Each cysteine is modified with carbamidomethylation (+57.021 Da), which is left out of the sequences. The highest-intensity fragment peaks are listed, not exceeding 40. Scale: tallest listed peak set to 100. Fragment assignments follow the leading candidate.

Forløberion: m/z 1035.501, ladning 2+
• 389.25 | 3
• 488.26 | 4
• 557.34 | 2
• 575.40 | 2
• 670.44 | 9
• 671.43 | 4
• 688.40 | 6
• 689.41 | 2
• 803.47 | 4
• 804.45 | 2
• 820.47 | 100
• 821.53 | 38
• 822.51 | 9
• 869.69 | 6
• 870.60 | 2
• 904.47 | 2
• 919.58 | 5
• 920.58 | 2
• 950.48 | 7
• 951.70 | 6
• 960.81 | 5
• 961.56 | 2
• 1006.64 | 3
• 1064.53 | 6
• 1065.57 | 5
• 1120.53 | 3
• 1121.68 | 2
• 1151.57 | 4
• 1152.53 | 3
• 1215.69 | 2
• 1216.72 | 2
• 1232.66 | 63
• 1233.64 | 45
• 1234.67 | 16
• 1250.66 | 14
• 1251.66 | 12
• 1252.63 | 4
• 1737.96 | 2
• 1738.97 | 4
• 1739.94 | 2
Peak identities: none
Putative IDs: not identified

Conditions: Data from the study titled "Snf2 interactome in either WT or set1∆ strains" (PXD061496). Species sampled: Saccharomyces cerevisiae. Experimental condition: material: Snf2-GFP affinity purification; extract: GFP nanobody pull-down, in-gel trypsin digest. Digestion of the proteins employed trypsin. The mass spectrometer used for acquisition was Orbitrap Fusion. Fragment masses are of low resolution, good to about 0.5 m/z.